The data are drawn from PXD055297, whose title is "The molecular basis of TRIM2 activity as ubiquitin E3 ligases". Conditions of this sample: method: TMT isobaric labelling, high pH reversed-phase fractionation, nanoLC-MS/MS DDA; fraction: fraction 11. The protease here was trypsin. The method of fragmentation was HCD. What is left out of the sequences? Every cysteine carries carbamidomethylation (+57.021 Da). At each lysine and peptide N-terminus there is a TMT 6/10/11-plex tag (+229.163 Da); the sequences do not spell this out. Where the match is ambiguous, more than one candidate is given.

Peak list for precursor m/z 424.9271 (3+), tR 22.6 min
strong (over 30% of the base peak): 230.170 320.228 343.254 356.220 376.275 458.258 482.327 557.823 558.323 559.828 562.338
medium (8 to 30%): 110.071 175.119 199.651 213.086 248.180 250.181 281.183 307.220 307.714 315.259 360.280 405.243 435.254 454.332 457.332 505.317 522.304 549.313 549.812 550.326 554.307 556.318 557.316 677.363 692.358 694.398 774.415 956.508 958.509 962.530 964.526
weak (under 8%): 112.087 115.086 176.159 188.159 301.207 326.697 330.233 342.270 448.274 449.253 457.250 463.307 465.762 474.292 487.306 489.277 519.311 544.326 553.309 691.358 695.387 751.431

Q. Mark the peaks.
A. {"imm. R-NH3": 112.087, "whole tag": 230.170, "b(2)^2": 250.181, "a(1)": 315.259, "b(1)": 343.254, "b(4)^2": 356.220, "y(1)": 376.275, "b(6)^2": 449.253, "y(6)-NH3^2": 457.250, "y(6)^2": 465.762, "b(2)-NH3": 482.327, "y(2)-H2O": 487.306, "y(2)": 505.317, "y(3)-H2O": 544.326, "y(3)": 562.338, "y(4)": 677.363, "b(5)-NH3": 751.431, "y(5)": 774.415}

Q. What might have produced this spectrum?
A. IRPDGEK [very strong]

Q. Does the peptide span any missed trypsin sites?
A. No.

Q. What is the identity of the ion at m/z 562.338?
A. For m/z 562.338, the assignment is y(3): the last 3 residues (GEK), charge 1+.

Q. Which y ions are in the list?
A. y1, y2, y3, y4, y5 and y6.